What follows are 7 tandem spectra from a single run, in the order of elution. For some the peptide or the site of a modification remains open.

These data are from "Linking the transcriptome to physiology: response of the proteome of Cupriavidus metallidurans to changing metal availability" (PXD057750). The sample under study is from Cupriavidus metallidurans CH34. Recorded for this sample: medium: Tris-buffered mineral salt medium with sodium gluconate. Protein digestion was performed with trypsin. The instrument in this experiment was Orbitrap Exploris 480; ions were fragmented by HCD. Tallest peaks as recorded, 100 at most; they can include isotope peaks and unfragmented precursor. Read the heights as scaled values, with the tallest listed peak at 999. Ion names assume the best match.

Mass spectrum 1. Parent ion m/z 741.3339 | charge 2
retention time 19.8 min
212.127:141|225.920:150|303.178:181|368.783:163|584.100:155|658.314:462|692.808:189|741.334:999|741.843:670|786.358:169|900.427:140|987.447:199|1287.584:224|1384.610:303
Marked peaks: y2 +QR at 303.178, y5 +PEE at 658.314, y8 +SNQ at 987.447, y12 at 1384.610, y12++ at 692.808, prec++ at 741.334
Interpretation: PPDGQSNQPEEQR
ID confidence: 90%
Competing matches: none in contention
Molecular formula: C59H92N20O25
Calculated monoisotopic mass: 1480.6542 Da
Intensity explained: 56%
Bonds covered: 4 of 12
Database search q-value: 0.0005
Termini: one end was not made by the enzyme
Residues whose order the peaks leave open: P2-Q5, S6-Q8, P9-E11, Q12-R13

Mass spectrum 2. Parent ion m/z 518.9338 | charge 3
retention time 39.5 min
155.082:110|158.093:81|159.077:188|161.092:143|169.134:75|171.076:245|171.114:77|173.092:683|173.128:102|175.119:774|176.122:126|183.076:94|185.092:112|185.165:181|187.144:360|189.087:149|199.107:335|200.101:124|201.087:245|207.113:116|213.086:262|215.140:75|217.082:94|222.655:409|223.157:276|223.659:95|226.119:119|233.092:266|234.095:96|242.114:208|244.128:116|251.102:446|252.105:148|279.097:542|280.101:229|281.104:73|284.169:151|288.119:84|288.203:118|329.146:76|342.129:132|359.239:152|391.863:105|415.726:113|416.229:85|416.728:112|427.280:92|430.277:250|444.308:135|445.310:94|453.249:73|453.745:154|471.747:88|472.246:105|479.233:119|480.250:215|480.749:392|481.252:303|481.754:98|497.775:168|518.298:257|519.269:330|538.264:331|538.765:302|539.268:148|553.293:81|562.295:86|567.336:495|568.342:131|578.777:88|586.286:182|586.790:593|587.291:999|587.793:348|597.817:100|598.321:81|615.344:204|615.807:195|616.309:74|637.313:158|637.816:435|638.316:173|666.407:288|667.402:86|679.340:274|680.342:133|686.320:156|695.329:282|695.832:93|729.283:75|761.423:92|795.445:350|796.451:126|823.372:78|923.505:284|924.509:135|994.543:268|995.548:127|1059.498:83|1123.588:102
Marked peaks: y1 +R at 175.119, y2 +L at 288.203, y3 +A at 359.239, y4 +A at 430.277, y5 +H at 567.336, y5++ at 284.169, y6 +V at 666.407, y7 +E at 795.445, y8 +Q at 923.505, y9 +A at 994.543, y9++ at 497.775, y10 +Q[Deamidated] at 1123.588, y10++ at 562.295, y11++ +A at 597.817, b2 +TA at 173.092, y1-NH3 at 158.093, y8-H2O++ at 453.249, y8-NH3++ at 453.745, y10-H2O++ at 553.293, b2-H2O at 155.082, int SAQ[Deamidated] at 288.119, int Q[Deamidated]AQ at 329.146, y1 iso1 at 176.122, y5 iso1 at 568.342, y11++ iso1 at 598.321, y7 iso1 at 796.451, y8 iso1 at 924.509, y9 iso1 at 995.548
Interpretation: TATSAQ[Deamidated]AQEVHAALR
ID confidence: 99%
Competing matches: none in contention
Molecular formula: C64H107N21O24
Calculated monoisotopic mass: 1553.7798 Da
Intensity explained: 28%
Bonds covered: 12 of 14
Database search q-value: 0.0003
Residues whose order the peaks leave open: T1-A2, T3-S4

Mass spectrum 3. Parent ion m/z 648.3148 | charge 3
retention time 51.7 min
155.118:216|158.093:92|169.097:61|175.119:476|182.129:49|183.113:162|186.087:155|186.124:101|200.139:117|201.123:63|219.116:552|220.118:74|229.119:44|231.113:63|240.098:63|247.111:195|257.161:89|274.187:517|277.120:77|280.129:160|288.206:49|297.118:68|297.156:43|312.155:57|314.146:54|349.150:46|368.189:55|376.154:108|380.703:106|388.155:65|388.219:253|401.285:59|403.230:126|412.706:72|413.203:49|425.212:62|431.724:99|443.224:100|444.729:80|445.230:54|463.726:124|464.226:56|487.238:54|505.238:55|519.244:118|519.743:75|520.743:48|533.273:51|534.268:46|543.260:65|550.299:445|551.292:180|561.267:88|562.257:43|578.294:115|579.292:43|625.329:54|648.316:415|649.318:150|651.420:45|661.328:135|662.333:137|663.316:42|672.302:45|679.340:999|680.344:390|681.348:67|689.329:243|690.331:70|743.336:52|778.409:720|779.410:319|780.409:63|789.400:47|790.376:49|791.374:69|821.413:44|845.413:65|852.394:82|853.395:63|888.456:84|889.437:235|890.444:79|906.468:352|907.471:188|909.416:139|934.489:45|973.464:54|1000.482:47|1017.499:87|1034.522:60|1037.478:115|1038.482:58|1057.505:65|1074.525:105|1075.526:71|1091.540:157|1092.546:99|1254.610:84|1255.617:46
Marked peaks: y1 +R at 175.119, y2 +V at 274.187, y3 +E at 403.230, y4 +F at 550.299, y5 +E at 679.340, y6 +V at 778.409, y7 +Q at 906.468, y8 +Q at 1034.522, y9 +G at 1091.540, y10 +Y at 1254.610, b2 +M[Oxidation]V at 247.111, b3 +E at 376.154, b4 +K[Carbamidomethyl] at 561.267, b5 +Q at 689.329, b6 +Y at 852.394, b7 +G at 909.416, b8 +Q at 1037.478, b8++ at 519.244, y1-NH3 at 158.093, y2-NH3 at 257.161, y4-NH3 at 533.273, y5-H2O at 661.328, y6-H2O++ at 380.703, y7-H2O at 888.456, y7-NH3 at 889.437, y7-H2O++ at 444.729, y8-NH3 at 1017.499, y9-NH3 at 1074.525, b2-CH4SO at 183.113, b3-CH4SO at 312.155, b4-H2O at 543.260, b5-CH4SO at 625.329, b5-NH3 at 672.302, b7-CH4SO at 845.413, a2 at 219.116, prec+++ at 648.316, int GQ at 186.087, int VE-CO at 201.123, int VE at 229.119, int EF at 277.120, int GQQ at 314.146, int QYG at 349.150, int EK[Carbamidomethyl]Q-H2O at 425.212, int EK[Carbamidomethyl]Q at 443.224, int K[Carbamidomethyl]QYG at 534.268, a2 iso1 at 220.118, y7-H2O++ iso1 at 445.230, b8++ iso1 at 519.743, y5 iso1 at 680.344, y5 iso2 at 681.348, b5 iso1 at 690.331, y6 iso1 at 779.410, y6 iso2 at 780.409, b6 iso1 at 853.395, y7-NH3 iso1 at 890.444, y7 iso1 at 907.471, b8 iso1 at 1038.482, y9-NH3 iso1 at 1075.526, y9 iso1 at 1092.546, y10 iso1 at 1255.617
Interpretation: M[Oxidation]VEK[Carbamidomethyl]QYGQQVEFEVR
ID confidence: 75%
Competing matches: none of these [25%]

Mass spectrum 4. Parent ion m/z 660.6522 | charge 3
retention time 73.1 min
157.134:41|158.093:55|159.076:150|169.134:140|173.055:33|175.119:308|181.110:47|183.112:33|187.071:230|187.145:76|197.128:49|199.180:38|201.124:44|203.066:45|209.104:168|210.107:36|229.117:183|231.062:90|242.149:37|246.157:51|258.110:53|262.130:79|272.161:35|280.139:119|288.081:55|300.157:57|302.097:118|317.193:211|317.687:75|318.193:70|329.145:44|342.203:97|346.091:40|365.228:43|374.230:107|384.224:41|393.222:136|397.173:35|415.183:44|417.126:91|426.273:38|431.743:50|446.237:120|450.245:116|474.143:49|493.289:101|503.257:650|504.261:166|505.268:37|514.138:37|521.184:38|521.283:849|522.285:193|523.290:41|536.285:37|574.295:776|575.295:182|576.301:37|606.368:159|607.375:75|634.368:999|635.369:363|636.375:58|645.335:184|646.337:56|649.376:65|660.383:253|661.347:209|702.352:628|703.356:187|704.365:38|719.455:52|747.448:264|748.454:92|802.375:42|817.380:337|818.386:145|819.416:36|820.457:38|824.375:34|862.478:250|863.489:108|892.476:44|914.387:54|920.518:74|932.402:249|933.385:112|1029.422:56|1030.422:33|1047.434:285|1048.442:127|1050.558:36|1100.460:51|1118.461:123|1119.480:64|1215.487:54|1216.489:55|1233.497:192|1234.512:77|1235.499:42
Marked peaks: y1 +R at 175.119, y2 +A at 246.157, y3 +A at 317.193, y4 +E at 446.237, y5 +G at 503.257, y6 +A at 574.295, y7 +A at 645.335, y8 +G at 702.352, y9 +N[Deamidated] at 817.380, y10 +D at 932.402, y11 +D at 1047.434, y12 +A at 1118.461, y13 +D at 1233.497, b2 +HA at 209.104, b3 +A at 280.139, b4 +L at 393.222, b5 +G at 450.245, b6 +A at 521.283, b7 +L at 634.368, b7++ at 317.687, b8 +L at 747.448, b8++ at 374.230, b9 +D at 862.478, b9++ at 431.743, y1-NH3 at 158.093, y10-H2O at 914.387, y11-H2O at 1029.422, y12-H2O at 1100.460, y13-H2O at 1215.487, b3-H2O at 262.130, b8-H2O++ at 365.228, a2 at 181.110, a6 at 493.289, a7 at 606.368, a8 at 719.455, int DA-CO at 159.076, int N[Deamidated]G at 173.055, int DA at 187.071, int LD-CO at 201.124, int DD-CO at 203.066, int LD at 229.117, int DD at 231.062, int ALG at 242.149, int AGE at 258.110, int DN[Deamidated]G at 288.081, int LDA at 300.157, int DAD at 302.097, int AAGE at 329.145, int LLD at 342.203, int DDN[Deamidated] at 346.091, int LDAD at 415.183, int DADD at 417.126, b2 iso1 at 210.107, y5 iso1 at 504.261, y5 iso2 at 505.268, b6 iso1 at 522.285, b6 iso2 at 523.290, y6 iso1 at 575.295, y6 iso2 at 576.301, a7 iso1 at 607.375, b7 iso1 at 635.369, b7 iso2 at 636.375, y7 iso1 at 646.337, y8 iso1 at 703.356, y8 iso2 at 704.365, b8 iso1 at 748.454, y9 iso1 at 818.386, b9 iso1 at 863.489, y11-H2O iso1 at 1030.422, y11 iso1 at 1048.442, y13-H2O iso1 at 1216.489
Interpretation: HAALGALLDADDN[Deamidated]GAAGEAAR
ID confidence: 99%
Competing matches: none in contention
Molecular formula: C81H130N26O32
Calculated monoisotopic mass: 1978.9344 Da
Intensity explained: 86%
Bonds covered: 19 of 20
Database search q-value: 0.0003
Residues whose order the peaks leave open: H1-A2

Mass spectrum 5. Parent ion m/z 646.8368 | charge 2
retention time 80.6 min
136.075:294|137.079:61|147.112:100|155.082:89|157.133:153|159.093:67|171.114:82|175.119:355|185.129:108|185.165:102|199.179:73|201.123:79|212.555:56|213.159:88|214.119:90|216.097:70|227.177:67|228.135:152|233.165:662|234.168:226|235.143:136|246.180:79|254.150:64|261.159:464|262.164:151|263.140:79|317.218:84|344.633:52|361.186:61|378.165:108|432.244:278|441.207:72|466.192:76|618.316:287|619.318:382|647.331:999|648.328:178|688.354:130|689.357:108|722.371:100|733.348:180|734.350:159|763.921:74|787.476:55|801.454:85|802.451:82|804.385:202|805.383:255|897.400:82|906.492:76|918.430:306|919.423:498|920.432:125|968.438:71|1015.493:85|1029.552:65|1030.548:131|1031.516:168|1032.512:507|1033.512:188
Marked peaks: y1 +R at 175.119, y3 +GE at 361.186, y6 +GSL at 618.316, y7 +D at 733.348, y8 +A at 804.385, y9 +N at 918.430, y10 +L at 1031.516, b2 +FL at 261.159, a2 at 233.165, a2 iso1 at 234.168, b2 iso1 at 262.164, y6 iso1 at 619.318, y7 iso1 at 734.350, y8 iso1 at 805.383, y10 iso1 at 1032.512, y10 iso2 at 1033.512
Interpretation: FLLNADGSLGER with an M+1 precursor
ID confidence: 99%
Competing matches: none in contention
Molecular formula: C56H90N16O19
Calculated monoisotopic mass: 1290.6568 Da
Intensity explained: 44%
Bonds covered: 7 of 11
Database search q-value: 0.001
Residues whose order the peaks leave open: F1-L2, G7-L9, G10-E11

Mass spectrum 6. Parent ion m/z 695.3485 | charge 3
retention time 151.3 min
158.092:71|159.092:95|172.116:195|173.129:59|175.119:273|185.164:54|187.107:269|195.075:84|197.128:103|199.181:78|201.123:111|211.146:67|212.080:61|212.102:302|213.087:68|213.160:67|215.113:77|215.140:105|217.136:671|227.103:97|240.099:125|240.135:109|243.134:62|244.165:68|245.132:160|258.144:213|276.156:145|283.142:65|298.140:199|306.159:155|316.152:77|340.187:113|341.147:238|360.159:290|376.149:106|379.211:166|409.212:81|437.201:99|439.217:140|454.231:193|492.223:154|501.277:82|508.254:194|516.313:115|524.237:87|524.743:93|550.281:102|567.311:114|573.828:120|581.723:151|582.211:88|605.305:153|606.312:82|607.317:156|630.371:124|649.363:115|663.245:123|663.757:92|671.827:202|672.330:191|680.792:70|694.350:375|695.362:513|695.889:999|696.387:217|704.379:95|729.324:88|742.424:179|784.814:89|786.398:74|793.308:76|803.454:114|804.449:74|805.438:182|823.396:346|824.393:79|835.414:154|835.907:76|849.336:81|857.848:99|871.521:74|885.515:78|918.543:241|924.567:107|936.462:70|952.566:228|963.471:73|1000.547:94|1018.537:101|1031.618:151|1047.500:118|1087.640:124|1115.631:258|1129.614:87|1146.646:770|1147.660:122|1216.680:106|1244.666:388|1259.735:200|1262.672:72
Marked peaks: y1 +R at 175.119, y2 +M at 306.159, y4 +GE at 492.223, y5 +L at 605.305, y6 +V at 704.379, y7 +V at 803.454, y12++ at 671.827, y13++ +D at 729.324, y15++ +IV at 835.414, b3 +DVT at 316.152, b10 at 1047.500, y1-NH3 at 158.092, b3-H2O at 298.140, a2 at 187.107, y5 iso1 at 606.312, y12++ iso1 at 672.330
Interpretation: DVTVIVDPADYAVVLGEMR, carrying a sodium ion in place of a proton (+21.982 Da) at an undetermined site
ID confidence: 90%
Competing matches: none in contention

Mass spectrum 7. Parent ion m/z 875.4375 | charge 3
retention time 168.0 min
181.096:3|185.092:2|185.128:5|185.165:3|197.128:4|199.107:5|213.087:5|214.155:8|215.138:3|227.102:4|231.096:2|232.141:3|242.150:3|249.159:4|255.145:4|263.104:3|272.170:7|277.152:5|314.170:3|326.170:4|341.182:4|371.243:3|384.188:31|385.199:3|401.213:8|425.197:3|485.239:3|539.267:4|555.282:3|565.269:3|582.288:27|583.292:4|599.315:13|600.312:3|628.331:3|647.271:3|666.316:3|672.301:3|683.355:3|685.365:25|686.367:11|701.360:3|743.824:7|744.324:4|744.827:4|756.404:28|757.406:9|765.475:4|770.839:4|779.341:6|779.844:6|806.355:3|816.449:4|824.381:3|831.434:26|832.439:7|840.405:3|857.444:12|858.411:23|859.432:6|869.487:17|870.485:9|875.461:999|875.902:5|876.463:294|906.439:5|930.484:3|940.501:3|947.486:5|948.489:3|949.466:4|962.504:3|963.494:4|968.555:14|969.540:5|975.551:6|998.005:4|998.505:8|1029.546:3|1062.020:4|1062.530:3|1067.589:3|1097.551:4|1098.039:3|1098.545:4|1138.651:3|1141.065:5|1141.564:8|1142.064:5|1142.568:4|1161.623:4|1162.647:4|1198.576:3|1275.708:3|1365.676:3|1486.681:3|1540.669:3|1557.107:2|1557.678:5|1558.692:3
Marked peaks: y2 +PR at 272.170, y3 +V at 371.243, y6 +GAE at 628.331, y7 +G at 685.365, y8 +A at 756.404, y9 +L at 869.487, y10 +V at 968.555, y12 +AV at 1138.651, y16++ at 840.405, y19++ +ALM at 998.005, y20++ +Q at 1062.020, y21++ +A at 1097.551, y22++ +S at 1141.065, b2 +ET at 231.096, b7 at 701.360, b14 at 1557.678, y2-NH3 at 255.145, b2-H2O at 213.087, b3-H2O at 326.170, b14-NH3 at 1540.669, int LAG at 242.150, y7 iso1 at 686.367, y8 iso1 at 757.406, y9 iso1 at 870.485, y19++ iso1 at 998.505, y20++ iso1 at 1062.530, y22++ iso1 at 1141.564, y22++ iso2 at 1142.064, y22++ iso3 at 1142.568, b14 iso1 at 1558.692
Interpretation: ETISAQALMEQFDAVVLAGGAEVPR + a sodium ion in place of a proton (+21.982 Da) (site open)
ID confidence: 90%
Competing matches: none in contention